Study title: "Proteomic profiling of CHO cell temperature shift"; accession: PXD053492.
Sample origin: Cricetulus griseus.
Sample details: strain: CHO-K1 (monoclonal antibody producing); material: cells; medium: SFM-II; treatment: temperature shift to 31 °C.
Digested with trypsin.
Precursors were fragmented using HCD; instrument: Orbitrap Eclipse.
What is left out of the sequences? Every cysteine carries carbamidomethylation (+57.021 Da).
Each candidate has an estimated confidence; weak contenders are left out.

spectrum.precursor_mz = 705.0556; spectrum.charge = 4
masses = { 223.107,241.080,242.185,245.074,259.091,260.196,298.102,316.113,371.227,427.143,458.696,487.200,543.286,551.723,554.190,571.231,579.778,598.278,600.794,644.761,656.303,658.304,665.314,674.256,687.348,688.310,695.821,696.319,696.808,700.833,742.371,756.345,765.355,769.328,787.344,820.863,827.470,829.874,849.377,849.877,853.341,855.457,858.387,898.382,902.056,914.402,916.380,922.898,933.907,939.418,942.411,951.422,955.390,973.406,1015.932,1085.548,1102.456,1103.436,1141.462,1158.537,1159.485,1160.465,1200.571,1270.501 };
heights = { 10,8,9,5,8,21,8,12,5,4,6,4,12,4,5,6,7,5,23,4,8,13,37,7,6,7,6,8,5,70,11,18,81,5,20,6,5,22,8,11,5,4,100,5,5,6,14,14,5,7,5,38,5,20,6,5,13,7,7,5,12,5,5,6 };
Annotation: internal EE-H2O = 241.080 | b(2)+ = 242.185 | internal ED = 245.074 | internal EE = 259.091 | y(2)+ = 260.196 | internal EEG-H2O = 298.102 | internal EEG = 316.113 | b(3)+ = 371.227 | b(8)++ = 458.696 | b(9)++ = 487.200 | b(5)+ = 543.286 | b(10)++ = 551.723 | b(11)-H2O++ = 571.231 | y(10)++ = 600.794 | b(12)++ = 644.761 | y(11)-H2O++ = 656.303 | b(6)+ = 658.304 | y(11)++ = 665.314 | y(12)++ = 700.833 | y(13)-H2O++ = 756.345 | y(13)++ = 765.355 | b(7)-H2O+ = 769.328 | b(7)+ = 787.344 | y(14)-H2O++ = 820.863 | y(7)+ = 827.470 | y(14)++ = 829.874 | y(15)-H2O++ = 849.377 | y(15)-NH3++ = 849.877 | b(23)+++ = 853.341 | y(15)++ = 858.387 | b(8)-H2O+ = 898.382 | y(24)+++ = 902.056 | y(16)-NH3++ = 914.402 | b(8)+ = 916.380 | y(16)++ = 922.898 | y(17)-H2O++ = 942.411 | y(17)++ = 951.422 | b(9)-H2O+ = 955.390 | b(9)+ = 973.406 | y(18)++ = 1015.932 | y(9)+ = 1085.548 | b(10)+ = 1102.456 | b(11)-H2O+ = 1141.462 | b(11)+ = 1159.485 | y(10)+ = 1200.571 | b(12)-H2O+ = 1270.501
Assignment: IKEDGDEEGEGEEAEDEEQRGPELK
Confidence: 0.99
Next best: -
Modifications: none
Precursor error: -6.2 ppm
Bonds covered: 17 of 24
Protein match: Transcription elongation factor SPT6 (Supt6h, G3IGH6)
Protein positions: 491-515
Organism: Cricetulus griseus
Observed mass: 2816.193 Da